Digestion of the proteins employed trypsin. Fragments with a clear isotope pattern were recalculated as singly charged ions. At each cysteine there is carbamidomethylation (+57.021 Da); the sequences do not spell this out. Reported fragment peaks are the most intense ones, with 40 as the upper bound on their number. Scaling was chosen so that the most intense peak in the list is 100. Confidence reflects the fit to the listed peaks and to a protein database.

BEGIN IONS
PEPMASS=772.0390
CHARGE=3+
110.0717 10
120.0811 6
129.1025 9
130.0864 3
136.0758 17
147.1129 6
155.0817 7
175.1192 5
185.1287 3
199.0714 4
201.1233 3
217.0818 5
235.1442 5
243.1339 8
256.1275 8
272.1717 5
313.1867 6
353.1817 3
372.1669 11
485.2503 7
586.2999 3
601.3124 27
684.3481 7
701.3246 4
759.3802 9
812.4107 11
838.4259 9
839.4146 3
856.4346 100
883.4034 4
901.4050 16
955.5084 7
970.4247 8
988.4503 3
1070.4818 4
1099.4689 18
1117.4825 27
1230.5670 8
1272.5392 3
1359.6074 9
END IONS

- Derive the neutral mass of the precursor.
  By the relation M = (m/z − 1.00728) × 3, M is 2313.095 Da.

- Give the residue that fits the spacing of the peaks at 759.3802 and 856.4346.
  Between the peaks lies a gap of 97.0544, matching proline (P), for which the residue mass is 97.0528.

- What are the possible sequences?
  SFHLTDAESELEVPGTPMTPR (prob. 0.99)

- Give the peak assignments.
  175.1192 [y1], 272.1717 [y2], 601.3124 [y5], 759.3802 [y7], 856.4346 [y8], 955.5084 [y9], 372.1669 [b3], 485.2503 [b4], 586.2999 [b5], 701.3246 [b6], 901.4050 [b8], 1117.4825 [b10], 1230.5670 [b11], 1359.6074 [b12], 684.3481 [y6-H2O], 838.4259 [y8-H2O], 839.4146 [y8-NH3], 970.4247 [b9-H2O], 1099.4689 [b10-H2O], 155.0817 [int. PG], 199.0714 [int. TD-H2O], 217.0818 [int. TD], 243.1339 [int. EL], 256.1275 [int. PGT], 353.1817 [int. PGTP], 110.0717 [Imm-H], 120.0811 [Imm-F]

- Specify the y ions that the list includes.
  y1, y2, y5, y7, y8 and y9.